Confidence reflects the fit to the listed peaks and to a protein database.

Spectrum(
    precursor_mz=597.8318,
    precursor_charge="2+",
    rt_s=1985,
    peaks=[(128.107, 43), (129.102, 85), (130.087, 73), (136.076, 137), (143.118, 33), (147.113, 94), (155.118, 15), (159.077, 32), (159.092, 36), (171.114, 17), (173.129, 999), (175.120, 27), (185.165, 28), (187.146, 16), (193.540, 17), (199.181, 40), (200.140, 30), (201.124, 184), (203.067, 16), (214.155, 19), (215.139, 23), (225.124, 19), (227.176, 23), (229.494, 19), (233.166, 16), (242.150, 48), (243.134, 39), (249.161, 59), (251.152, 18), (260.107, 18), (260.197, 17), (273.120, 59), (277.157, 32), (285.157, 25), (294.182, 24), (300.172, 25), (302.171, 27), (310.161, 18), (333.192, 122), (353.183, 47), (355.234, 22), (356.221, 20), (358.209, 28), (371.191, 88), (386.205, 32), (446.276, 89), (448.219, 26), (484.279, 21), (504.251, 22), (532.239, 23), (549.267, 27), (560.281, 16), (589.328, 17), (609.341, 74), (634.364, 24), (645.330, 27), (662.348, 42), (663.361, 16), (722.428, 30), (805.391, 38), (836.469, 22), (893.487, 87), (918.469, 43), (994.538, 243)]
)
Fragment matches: 147.113 y1+, 333.192 y2+, 446.276 y3+, 609.341 y4+, 722.428 y5+, 836.469 y6+, 893.487 y7+, 994.538 y8+, 201.124 b2+, 302.171 b3+, 129.102 y1-H2O+, 130.087 y1-NH3+, 173.129 a2+, 159.077 internal TG, 187.146 internal IT-CO, 215.139 internal IT, 249.161 internal IY-CO, 273.120 internal TGN, 277.157 internal IY, 285.157 internal GNI, 300.172 internal LW, 386.205 internal ITGN, 448.219 internal GNIY, 136.076 imm(Y), 159.092 imm(W)
Assignment: SITGNIYLWK
Confidence: near certain
Backbone bonds with an ion: 8 of 9
Order taken from the database: S1-I2

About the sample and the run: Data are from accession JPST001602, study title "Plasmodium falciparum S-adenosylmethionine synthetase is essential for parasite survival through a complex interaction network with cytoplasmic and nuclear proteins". The digest was prepared with trypsin. These are HCD spectra.